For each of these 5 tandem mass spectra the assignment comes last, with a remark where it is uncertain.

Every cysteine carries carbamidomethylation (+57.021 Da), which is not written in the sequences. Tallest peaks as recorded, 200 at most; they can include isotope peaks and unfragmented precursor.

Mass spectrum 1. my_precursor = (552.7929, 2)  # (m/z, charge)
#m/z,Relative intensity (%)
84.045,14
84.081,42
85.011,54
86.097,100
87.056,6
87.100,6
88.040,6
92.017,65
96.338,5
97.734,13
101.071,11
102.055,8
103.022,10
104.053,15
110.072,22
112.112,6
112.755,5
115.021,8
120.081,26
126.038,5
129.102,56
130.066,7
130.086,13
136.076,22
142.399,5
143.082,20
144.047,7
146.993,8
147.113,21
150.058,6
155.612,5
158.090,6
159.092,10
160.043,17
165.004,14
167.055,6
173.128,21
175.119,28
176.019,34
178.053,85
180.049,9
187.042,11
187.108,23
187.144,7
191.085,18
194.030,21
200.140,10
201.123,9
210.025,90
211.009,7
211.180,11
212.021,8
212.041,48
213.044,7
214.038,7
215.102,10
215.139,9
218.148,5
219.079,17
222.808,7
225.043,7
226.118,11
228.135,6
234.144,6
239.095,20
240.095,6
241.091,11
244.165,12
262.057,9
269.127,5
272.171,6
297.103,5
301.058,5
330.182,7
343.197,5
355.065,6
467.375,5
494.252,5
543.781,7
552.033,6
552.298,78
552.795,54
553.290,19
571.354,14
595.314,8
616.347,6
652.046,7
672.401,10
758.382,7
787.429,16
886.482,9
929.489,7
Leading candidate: SMVDTPLSVR, probability 75%
Marked peaks: Imm-L/I at 86.097 | Imm-L/I iso1 at 87.100 | Imm-D at 88.040 | Imm-M at 104.053 | y1-NH3 at 158.090 | y1 at 175.119 | a2 at 191.085 | b2 at 219.079 | prec-H2O++ at 543.781 | y5 at 571.354 | y6 at 672.401 | y7 at 787.429

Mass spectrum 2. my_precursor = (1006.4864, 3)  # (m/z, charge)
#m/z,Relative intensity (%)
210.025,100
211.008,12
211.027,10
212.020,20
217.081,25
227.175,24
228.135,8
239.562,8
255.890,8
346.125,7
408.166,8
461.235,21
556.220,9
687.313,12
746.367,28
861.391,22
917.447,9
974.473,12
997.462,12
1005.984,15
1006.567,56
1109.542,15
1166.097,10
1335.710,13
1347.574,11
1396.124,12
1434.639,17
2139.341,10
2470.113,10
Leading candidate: no reliable match

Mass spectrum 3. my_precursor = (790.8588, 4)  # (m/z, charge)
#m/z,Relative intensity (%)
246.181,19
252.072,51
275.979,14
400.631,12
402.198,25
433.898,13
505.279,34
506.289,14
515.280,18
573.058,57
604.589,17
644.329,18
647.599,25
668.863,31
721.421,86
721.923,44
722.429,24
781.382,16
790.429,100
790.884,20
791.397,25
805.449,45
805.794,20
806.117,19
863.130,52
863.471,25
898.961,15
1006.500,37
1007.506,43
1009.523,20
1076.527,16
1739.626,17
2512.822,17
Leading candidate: no confident match

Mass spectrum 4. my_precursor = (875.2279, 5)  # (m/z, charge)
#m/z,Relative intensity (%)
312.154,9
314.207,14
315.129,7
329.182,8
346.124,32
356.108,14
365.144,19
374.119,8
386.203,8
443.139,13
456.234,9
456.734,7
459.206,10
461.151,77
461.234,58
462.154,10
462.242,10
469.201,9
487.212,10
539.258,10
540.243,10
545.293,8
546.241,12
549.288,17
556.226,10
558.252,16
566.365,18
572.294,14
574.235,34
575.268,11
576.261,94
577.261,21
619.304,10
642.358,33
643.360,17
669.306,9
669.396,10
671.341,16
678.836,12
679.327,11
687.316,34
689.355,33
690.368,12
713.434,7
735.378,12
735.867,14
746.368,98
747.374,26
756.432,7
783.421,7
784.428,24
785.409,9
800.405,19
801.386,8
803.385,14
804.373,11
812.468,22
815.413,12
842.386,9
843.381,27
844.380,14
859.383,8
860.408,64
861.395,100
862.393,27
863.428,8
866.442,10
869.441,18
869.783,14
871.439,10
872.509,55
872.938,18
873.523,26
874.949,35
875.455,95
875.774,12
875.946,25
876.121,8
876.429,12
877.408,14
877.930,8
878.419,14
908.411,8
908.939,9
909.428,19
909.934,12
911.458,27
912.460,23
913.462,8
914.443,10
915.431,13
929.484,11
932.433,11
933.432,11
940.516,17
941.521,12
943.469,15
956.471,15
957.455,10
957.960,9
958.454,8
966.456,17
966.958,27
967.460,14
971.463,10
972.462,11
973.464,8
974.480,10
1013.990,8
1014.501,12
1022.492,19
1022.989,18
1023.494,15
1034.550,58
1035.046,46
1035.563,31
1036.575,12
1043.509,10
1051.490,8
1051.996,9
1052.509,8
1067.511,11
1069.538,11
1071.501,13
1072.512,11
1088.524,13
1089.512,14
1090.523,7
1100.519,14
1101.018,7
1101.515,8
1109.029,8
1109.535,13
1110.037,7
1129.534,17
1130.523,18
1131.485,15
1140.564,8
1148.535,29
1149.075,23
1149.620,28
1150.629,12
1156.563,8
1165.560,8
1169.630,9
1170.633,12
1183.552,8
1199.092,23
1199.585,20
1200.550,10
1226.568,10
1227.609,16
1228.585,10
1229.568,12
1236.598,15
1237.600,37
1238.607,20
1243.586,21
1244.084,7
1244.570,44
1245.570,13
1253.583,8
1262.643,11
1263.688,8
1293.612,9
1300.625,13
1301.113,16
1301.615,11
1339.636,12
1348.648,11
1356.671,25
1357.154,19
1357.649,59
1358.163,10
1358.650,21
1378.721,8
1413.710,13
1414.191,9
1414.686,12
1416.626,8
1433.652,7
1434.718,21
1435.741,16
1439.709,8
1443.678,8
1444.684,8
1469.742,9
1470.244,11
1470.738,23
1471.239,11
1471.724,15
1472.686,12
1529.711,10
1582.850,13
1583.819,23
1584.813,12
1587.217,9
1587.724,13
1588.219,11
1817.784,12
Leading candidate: no reliable match

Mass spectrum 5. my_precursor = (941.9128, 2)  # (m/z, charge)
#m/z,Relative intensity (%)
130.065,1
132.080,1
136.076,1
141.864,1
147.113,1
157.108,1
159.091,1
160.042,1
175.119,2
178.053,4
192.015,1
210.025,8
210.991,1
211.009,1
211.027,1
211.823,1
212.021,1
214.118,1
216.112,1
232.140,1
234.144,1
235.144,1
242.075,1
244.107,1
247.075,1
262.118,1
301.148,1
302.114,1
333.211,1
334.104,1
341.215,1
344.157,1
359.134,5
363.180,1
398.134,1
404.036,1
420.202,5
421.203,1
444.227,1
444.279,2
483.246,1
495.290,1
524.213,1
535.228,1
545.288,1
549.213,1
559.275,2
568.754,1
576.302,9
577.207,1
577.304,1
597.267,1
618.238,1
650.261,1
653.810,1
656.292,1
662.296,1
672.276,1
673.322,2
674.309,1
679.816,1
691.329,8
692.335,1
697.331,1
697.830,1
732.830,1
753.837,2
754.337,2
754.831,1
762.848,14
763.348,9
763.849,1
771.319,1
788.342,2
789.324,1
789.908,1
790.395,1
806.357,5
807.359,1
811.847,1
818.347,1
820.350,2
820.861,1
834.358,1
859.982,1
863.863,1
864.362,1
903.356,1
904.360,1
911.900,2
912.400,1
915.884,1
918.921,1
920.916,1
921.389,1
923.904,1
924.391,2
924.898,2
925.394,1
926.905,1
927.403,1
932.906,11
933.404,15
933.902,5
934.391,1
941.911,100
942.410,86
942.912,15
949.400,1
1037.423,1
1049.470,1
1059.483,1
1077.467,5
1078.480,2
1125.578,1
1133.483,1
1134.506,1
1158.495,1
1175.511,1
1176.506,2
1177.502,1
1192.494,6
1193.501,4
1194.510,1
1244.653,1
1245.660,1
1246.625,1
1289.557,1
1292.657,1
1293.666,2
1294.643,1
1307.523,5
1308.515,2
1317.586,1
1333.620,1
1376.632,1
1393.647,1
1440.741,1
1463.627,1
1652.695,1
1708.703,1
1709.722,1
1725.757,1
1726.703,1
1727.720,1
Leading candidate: GWDMSLGSKDDDRGMGR, probability 99%
Marked peaks: y1-H2O at 157.108 | Imm-W at 159.091 | y1 at 175.119 | a2 at 216.112 | y2 at 232.140 | b2 at 244.107 | internal-DM at 247.075 | internal-WD at 302.114 | internal-DMS at 334.104 | b3 at 359.134 | y3 at 363.180 | y4 at 420.202 | y4 iso1 at 421.203 | a5 at 549.213 | y5-NH3 at 559.275 | y10++ at 568.754 | y5 at 576.302 | b5 at 577.207 | y5 iso1 at 577.304 | y11++ at 597.267 | y12++ at 653.810 | b6-H2O at 672.276 | y6-H2O at 673.322 | y6-NH3 at 674.309 | y6 at 691.329 | y6 iso1 at 692.335 | y13++ at 697.331 | y13++ iso1 at 697.830 | y14-H2O++ at 753.837 | y14-NH3++ at 754.337 | y14++ at 762.848 | y14++ iso1 at 763.348 | y14++ iso2 at 763.849 | y7-H2O at 788.342 | y7-NH3 at 789.324 | y7 at 806.357 | y7 iso1 at 807.359 | y15-NH3++ at 811.847 | y8-NH3 at 904.360 | y8 at 921.389 | prec-H2O++ at 932.906 | prec-NH3++ at 933.404 | prec-NH3++ iso1 at 933.902 | prec++ at 941.911 | prec++ iso1 at 942.410 | prec++ iso2 at 942.912 | y9 at 1049.470 | b10 at 1077.467 | b10 iso1 at 1078.480 | y11-H2O at 1175.511 | y11-NH3 at 1176.506 | y11-NH3 iso1 at 1177.502 | b11 at 1192.494 | b11 iso1 at 1193.501 | b11 iso2 at 1194.510 | b12 at 1307.523 | b12 iso1 at 1308.515 | y13-NH3 at 1376.632 | y13 at 1393.647 | b13 at 1463.627 | b16 at 1708.703

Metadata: The sample was sourced from Arabidopsis thaliana. Protease used: trypsin.